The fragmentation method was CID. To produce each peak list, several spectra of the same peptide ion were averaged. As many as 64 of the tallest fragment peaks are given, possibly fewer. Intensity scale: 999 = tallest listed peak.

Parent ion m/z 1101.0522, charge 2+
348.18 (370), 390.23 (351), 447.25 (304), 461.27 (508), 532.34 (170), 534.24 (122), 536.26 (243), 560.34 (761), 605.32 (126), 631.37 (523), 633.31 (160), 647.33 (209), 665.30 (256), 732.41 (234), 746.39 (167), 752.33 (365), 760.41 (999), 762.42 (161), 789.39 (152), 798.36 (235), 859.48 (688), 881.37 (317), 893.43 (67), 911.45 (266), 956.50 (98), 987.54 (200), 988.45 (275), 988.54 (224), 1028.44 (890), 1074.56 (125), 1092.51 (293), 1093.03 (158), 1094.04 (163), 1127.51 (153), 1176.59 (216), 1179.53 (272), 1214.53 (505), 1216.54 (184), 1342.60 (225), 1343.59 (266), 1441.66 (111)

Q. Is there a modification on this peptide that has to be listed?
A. No, there is none to report.

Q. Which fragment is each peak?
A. {"760.41": "b(7)", "1028.44": "y(10)", "560.34": "b(5)", "859.48": "b(8)", "631.37": "b(6)", "461.27": "b(4)", "1214.53": "y(12)", "348.18": "y(4)", "752.33": "y(8)", "390.23": "b(3)", "881.37": "y(9)", "447.25": "IYAV internal", "1092.51": "precursor-NH3^2", "1343.59": "y(13) iso1", "665.30": "y(7)", "536.26": "y(6)", "732.41": "a(7)", "1342.60": "y(13)", "988.54": "b(9) iso1", "987.54": "b(9)", "532.34": "a(5)", "1093.03": "precursor-NH3^2 iso1", "1127.51": "y(11)", "1074.56": "b(10)", "1441.66": "y(14)"}

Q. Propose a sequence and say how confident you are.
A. LIYAVAEVQSVFESESTSGGK - 99%

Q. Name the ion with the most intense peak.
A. The annotation at m/z 760.41 is b(7), which stands for the first 7 residues (LIYAVAE), charge 1+.